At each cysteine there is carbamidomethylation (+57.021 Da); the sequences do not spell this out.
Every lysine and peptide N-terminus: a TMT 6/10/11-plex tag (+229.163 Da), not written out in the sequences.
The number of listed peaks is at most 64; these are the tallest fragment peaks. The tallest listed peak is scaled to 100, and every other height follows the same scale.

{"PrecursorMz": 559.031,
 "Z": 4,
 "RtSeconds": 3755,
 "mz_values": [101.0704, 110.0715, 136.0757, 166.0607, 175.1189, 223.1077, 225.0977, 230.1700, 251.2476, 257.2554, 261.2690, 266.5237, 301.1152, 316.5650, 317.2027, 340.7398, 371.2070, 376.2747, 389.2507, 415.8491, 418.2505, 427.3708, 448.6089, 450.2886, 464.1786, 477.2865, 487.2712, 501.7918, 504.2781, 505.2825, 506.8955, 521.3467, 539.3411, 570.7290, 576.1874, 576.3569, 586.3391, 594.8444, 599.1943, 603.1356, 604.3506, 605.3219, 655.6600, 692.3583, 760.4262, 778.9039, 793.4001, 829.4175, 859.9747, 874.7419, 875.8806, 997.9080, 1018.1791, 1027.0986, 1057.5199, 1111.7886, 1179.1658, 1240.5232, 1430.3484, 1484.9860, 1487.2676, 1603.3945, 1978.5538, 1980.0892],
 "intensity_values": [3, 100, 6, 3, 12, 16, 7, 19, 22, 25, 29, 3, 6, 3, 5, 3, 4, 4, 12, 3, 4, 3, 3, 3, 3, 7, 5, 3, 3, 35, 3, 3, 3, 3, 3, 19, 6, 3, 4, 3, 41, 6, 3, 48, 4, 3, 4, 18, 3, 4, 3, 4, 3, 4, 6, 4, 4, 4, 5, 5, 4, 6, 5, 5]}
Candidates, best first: {"STSVHSYGQDIHSTDTLR": "99%"}
Modifications: only the fixed ones
Chemical formula: C91[13C]4H150N27[15N]O34
Calculated mass: 2232.0974 Da
Intensity explained: 63%
From protein: Protein phosphatase 1 regulatory subunit 32 (MGAL_10B083336, A0A8B6DUH0)
Taxon: Mytilus galloprovincialis
Stretches of unproven order: S6-Q9, D10-I11, T16-L17
Peak identities: 101.07 imm Q; 110.07 imm H; 136.08 imm Y; 175.12 y1; 225.10 int. HS; 230.17 intact tag; 301.12 int. GQD; 317.20 b1; 371.21 b5 2+; 389.25 y3; 418.25 b2; 464.18 int. YGQD; 477.29 a3; 487.27 b3-H2O; 504.28 y4; 505.28 b3; 576.36 a4; 586.34 b4-H2O; 604.35 b4; 605.32 y5; 692.36 y6; 829.42 y7; 1057.52 y9

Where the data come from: The specimen is from Mytilus galloprovincialis. Sample conditions: run type: fraction series; material: gills; mixed conditions: control, solvent control (acetone) and TDCPP 10 µg/L at 7 and 28 days; extract: high pH reversed-phase peptide fraction; fraction: fraction 5. Proteolysis was carried out with trypsin. Instrument for these spectra: LTQ Orbitrap Elite.